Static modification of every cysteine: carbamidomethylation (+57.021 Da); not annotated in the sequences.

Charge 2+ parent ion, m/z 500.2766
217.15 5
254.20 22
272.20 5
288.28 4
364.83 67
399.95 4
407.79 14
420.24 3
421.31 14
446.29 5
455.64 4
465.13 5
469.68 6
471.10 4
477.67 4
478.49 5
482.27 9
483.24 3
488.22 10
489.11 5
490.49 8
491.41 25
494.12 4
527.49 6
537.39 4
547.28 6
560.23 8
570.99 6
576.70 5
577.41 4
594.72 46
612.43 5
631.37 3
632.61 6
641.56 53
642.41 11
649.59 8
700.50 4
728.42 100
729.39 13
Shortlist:
1. GTIPVEDLR	high, 95%
Modifications: none
Monoisotopic mass: 998.5397 Da
Precursor error: -1.0 ppm
Share of listed intensity explained: 48%
Residues the ladder does not order: G1-T2, V5-D7, L8-R9
Fragment matches:
254.20 → b3-18
272.20 → b3
288.28 → y2
364.83 → y6^2
421.31 → y7^2
491.41 → precursor-18^2
631.37 → y5
728.42 → y6
729.39 → y6 M+1

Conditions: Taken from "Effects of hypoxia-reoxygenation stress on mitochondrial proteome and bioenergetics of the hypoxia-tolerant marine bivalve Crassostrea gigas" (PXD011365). The sample was prepared from Magallana gigas. Recorded for this sample: material: gill mitochondria; extract: phosphoprotein-enriched mitochondrial proteins. Proteins were digested with trypsin. The method of fragmentation was CID. MS2 resolution: low (0.5 m/z tolerance).